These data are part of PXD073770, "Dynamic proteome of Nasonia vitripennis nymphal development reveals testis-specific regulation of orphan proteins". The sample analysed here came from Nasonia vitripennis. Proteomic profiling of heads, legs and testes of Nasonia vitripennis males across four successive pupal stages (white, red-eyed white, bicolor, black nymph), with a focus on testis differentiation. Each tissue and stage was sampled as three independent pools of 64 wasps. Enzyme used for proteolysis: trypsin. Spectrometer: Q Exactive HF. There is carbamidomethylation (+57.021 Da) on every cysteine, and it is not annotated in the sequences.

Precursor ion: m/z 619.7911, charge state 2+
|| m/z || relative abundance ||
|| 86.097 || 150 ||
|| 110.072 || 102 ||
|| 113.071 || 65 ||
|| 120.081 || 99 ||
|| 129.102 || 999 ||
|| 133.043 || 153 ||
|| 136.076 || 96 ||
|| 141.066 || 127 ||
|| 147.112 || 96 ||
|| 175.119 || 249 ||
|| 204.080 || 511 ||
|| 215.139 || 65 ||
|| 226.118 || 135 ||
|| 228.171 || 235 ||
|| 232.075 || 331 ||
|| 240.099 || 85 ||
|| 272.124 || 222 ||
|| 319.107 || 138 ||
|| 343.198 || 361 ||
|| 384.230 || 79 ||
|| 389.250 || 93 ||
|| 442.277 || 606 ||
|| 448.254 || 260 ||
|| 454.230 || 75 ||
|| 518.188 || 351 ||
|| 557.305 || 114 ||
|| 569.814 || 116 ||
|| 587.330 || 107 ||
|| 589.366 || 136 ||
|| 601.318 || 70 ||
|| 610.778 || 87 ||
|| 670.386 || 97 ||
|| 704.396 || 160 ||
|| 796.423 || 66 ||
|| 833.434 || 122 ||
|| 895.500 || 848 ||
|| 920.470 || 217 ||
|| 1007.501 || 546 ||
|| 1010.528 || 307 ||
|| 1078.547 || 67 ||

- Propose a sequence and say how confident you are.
  CASSEDTVTLR - highly likely

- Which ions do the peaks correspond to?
  86.097 Imm-L/I
133.043 a1+
175.119 y1+
204.080 a2+
232.075 b2+
319.107 b3+
389.250 y3+
589.366 y5+
610.778 p-H2O++
704.396 y6+
833.434 y7+
920.470 y8+
1007.501 y9+
1078.547 y10+
Another precursor seems to contribute: VKDPQLDPVAR (2+), giving b2+ 228.171, b3+ 343.198, y4+ 442.277, y5+ 557.305, y6+ 670.386, b7+ 796.423, y8+ 895.500, y9+ 1010.528